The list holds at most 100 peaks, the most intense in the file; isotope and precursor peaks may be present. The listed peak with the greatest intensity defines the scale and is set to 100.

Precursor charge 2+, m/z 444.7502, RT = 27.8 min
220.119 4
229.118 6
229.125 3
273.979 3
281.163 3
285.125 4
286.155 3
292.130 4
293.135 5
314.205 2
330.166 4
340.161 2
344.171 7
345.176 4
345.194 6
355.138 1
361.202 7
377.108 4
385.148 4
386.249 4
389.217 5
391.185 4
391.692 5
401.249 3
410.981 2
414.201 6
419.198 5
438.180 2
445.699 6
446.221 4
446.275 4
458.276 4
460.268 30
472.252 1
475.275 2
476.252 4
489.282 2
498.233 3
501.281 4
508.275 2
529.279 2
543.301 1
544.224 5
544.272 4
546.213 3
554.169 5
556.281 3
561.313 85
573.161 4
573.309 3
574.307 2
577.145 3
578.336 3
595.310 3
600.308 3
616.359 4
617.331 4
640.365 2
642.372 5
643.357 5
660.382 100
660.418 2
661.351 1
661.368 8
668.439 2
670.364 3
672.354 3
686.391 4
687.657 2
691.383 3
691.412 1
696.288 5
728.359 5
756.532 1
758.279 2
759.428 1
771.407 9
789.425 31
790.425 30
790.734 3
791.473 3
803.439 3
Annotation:
y2: 361.202
y3: 460.268
y4: 561.313
y4^2: 281.163
y5: 660.382
y6: 789.425
b2: 229.118
y2-17: 344.171
y4-18: 543.301
y5-18: 642.372
y5-17: 643.357
y6-18: 771.407
int(VW): 286.155
int(EVT): 330.166
y6 13C: 790.425
Ranking:
  VEVTVWR	0.99
PTMs: none; Molecular formula: C41H65N11O11; Calculated monoisotopic mass: 887.4865 Da; Error: -0.7 ppm; Backbone bonds with an ion: 5 of 6; Source protein: DNA topoisomerase 4 subunit B (parE, O54479); Position in protein: 180-186; Precursor neutral mass: 887.486 Da; Order taken from the database: W6-R7

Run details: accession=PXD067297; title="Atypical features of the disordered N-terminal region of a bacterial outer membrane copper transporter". Species sampled: Caulobacter vibrioides NA1000. Peptides were produced with trypsin as the protease. Acquired on timsTOF Pro.